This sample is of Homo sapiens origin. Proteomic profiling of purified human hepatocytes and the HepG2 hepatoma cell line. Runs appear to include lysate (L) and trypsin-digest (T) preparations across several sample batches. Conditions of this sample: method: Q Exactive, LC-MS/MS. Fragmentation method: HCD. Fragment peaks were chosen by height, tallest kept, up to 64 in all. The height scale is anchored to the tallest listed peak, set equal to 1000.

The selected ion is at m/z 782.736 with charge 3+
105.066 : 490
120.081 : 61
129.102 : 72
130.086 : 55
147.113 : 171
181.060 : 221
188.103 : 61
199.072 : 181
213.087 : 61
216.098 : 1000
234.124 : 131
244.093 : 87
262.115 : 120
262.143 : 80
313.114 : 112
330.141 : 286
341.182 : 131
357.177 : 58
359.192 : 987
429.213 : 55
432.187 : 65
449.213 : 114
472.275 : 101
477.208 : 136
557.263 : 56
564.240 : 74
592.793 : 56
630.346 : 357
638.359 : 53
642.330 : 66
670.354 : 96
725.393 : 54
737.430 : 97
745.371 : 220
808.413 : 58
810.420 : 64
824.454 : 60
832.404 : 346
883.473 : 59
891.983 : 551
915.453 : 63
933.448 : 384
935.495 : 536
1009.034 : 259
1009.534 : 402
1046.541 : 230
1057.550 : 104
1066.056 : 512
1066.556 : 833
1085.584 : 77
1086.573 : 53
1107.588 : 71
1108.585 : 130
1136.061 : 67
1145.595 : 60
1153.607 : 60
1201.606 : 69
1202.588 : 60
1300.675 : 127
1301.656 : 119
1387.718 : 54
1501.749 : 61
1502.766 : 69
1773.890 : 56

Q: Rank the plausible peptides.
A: {"SQNFSPVVRDAVITSN(+0.98)GTLPDK": "firm"}

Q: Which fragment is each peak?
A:
120.081	Imm-F
129.102	y1-H2O
130.086	y1-NH3
147.113	y1
188.103	a2
199.072	b2-NH3
213.087	internal PD
216.098	b2
262.143	y2
313.114	b3-NH3
330.141	b3
341.182	y3-H2O
359.192	y3
449.213	a4
472.275	y4
477.208	b4
557.263	b10-NH3++
564.240	b5
592.793	b11-NH3++
630.346	y6
638.359	internal PVVRDA
745.371	y7
832.404	y8
883.473	y17-NH3++
891.983	y17++
933.448	y9
935.495	y18++
1009.034	y19++
1009.534	y19++ iso1
1046.541	y10
1057.550	y20-NH3++
1066.056	y20++
1066.556	y20++ iso1
1145.595	y11
1201.606	b11
1300.675	b12
1773.890	b17

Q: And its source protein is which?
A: Alpha-aminoadipic semialdehyde synthase, mitochondrial (AASS, Q9UDR5), residues 437 to 458.

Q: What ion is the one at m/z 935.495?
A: The annotation at m/z 935.495 is y18++, which stands for the last 18 residues (SPVVRDAVITSNGTLPDK), charge 2+.

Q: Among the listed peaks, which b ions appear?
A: b2, b3, b4, b5, b11, b12 and b17.

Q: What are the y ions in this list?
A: y1, y2, y3, y4, y6, y7, y8, y9, y10, y11, y17, y18, y19 and y20.